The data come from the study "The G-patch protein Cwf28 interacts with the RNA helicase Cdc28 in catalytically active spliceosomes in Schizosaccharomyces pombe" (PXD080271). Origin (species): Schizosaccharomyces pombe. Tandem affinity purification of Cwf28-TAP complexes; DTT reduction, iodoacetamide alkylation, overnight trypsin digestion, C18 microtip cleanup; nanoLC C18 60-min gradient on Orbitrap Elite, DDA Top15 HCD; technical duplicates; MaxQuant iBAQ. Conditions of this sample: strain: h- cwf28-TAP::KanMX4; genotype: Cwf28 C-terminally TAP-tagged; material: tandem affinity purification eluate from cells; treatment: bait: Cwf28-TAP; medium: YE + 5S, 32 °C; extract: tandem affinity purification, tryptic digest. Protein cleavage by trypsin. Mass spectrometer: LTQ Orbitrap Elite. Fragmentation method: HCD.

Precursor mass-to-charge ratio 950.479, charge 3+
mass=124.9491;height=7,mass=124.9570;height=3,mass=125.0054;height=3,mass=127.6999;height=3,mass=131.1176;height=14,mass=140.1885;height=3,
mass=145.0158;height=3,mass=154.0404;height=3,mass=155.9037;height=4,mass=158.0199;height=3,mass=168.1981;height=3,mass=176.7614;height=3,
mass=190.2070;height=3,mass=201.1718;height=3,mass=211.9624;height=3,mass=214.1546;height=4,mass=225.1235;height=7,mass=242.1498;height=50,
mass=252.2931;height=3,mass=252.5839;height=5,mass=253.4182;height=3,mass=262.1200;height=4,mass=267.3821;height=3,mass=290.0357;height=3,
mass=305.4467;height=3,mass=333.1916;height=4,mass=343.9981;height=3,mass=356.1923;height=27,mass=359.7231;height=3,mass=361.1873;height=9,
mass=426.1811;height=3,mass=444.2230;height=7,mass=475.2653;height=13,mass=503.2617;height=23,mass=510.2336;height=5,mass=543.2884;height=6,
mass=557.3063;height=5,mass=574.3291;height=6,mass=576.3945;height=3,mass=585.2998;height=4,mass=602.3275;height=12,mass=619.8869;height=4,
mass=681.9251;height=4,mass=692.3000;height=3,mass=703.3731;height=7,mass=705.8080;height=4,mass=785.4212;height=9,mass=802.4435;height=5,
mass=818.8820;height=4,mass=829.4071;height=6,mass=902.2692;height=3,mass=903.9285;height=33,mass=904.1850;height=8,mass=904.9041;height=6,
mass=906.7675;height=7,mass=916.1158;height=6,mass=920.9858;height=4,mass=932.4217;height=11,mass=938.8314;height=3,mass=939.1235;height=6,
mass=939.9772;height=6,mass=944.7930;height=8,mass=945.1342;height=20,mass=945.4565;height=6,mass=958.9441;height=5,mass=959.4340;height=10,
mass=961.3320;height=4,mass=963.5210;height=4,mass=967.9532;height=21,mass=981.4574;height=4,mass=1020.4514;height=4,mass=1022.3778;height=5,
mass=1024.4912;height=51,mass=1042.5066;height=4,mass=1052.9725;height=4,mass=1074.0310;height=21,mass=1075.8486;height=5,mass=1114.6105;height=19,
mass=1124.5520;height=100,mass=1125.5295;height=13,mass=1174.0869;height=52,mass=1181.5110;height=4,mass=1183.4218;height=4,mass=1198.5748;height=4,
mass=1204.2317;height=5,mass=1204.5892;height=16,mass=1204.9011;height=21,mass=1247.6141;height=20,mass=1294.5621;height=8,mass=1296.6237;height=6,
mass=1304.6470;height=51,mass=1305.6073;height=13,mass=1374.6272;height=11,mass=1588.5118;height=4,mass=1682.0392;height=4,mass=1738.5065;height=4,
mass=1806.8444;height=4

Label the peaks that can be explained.
692.3000 y6; 1181.5110 y10; 1294.5621 y11 +L; 818.8820 y14^2+ +NDI; 1806.8444 y16 +GL; 903.9285 y16^2+; 967.9532 y17^2+ +Q; 1024.4912 y18^2+ +I; 1074.0310 y19^2+ +V; 1124.5520 y20^2+ +T; 1174.0869 y21^2+ +V; 1247.6141 y22^2+ +F; 1304.6470 y23^2+ +N; 242.1498 b2 +LQ; 356.1923 b3 +N; 503.2617 b4 +F; 602.3275 b5 +V; 703.3731 b6 +T; 802.4435 b7 +V; 958.9441 y17-H2O^2+; 959.4340 y17-NH3^2+; 225.1235 b2-NH3; 585.2998 b5-NH3; 785.4212 b7-NH3; 214.1546 a2; 475.2653 a4; 944.7930 precursor-NH3^3+; 262.1200 int. NF; 361.1873 int. NFV; 945.1342 precursor-NH3^3+ M+1

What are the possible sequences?
LQNFVTVIQGLNDILDDKMDEATEK
Posterior probability: 0.99

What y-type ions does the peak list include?
y6, y10, y11, y14, y16, y17, y18, y19, y20, y21, y22 and y23.

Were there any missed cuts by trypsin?
The chain stayed uncut after K18, which makes 1.

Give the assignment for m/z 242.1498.
The signal at m/z 242.1498 is annotated b2: the first 2 residues (LQ), charge 1+.

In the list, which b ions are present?
b2, b3, b4, b5, b6 and b7.